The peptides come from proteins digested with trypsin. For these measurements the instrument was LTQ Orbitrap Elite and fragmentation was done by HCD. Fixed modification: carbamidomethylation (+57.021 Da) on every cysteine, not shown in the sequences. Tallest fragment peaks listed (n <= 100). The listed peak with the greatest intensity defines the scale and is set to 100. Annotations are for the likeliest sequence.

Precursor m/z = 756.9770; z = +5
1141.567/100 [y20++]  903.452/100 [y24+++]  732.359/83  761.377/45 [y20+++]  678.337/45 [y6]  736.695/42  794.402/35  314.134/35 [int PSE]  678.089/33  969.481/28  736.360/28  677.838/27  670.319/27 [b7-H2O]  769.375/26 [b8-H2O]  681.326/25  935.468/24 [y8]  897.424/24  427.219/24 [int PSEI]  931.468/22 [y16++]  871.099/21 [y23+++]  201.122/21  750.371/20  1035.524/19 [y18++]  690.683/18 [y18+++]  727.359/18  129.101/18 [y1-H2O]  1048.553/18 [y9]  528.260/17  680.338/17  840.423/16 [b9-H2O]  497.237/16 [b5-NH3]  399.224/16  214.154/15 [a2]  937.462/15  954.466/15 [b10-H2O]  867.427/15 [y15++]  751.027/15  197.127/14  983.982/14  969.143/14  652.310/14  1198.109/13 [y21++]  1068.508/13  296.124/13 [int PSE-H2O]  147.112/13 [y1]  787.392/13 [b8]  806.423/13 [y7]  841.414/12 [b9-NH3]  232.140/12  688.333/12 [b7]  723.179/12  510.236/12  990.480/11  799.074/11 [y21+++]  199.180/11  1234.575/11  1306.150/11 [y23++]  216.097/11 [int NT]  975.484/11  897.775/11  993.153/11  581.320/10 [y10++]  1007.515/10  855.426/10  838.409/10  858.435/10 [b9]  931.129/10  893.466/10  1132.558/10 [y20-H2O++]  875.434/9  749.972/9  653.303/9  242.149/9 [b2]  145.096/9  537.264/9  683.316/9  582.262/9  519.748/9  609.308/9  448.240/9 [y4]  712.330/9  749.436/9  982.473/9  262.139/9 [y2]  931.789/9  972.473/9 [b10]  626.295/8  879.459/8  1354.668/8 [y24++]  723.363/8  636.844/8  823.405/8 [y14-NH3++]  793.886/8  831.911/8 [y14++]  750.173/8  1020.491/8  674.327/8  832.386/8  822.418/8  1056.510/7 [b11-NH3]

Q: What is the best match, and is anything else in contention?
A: QLGNTSSVANTPSEIPDAHKAEQEDIIEKTESVDK
P(correct): 0.99
Could also be: none

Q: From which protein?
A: SWI/SNF complex subunit SWI3 (SWI3, P32591), residues 225 to 259.

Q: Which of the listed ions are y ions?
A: y1, y2, y4, y6, y7, y8, y9, y10, y14, y15, y16, y18, y20, y21, y23 and y24.

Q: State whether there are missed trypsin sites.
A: The enzyme failed to cut after K20 and K29, giving a count of 2.